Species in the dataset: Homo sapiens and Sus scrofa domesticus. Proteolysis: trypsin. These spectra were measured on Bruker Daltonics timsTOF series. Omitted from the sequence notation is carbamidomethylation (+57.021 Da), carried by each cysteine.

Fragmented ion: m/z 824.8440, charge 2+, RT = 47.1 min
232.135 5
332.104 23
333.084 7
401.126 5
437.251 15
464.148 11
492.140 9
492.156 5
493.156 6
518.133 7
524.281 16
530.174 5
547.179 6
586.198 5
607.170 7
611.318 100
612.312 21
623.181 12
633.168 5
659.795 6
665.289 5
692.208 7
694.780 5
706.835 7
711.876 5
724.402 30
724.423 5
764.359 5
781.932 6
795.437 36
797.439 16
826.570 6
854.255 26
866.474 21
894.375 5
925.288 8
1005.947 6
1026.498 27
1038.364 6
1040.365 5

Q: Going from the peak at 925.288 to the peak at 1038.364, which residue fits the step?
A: The gap amounts to 113.076; the matching residue is leucine or isoleucine (L/I) at residue mass 113.084.

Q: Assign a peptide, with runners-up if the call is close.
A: SEDCMCAALSSYVR, almost certain

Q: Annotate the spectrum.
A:
b3	332.104
y3	437.251
a4	464.148
b4	492.140
y4	524.281
y5	611.318
b5	623.181
y6	724.402
y7	795.437
b7	854.255
y8	866.474
b8	925.288
y9	1026.498
b9	1038.364

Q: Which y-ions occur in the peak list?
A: y3, y4, y5, y6, y7, y8 and y9.

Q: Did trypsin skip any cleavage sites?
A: No.

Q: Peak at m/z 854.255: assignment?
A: The signal at m/z 854.255 is annotated b7: the first 7 residues (SEDCMCA), charge 1+.

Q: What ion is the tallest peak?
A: The annotation at m/z 611.318 is y5, which stands for the last 5 residues (SSYVR), charge 1+.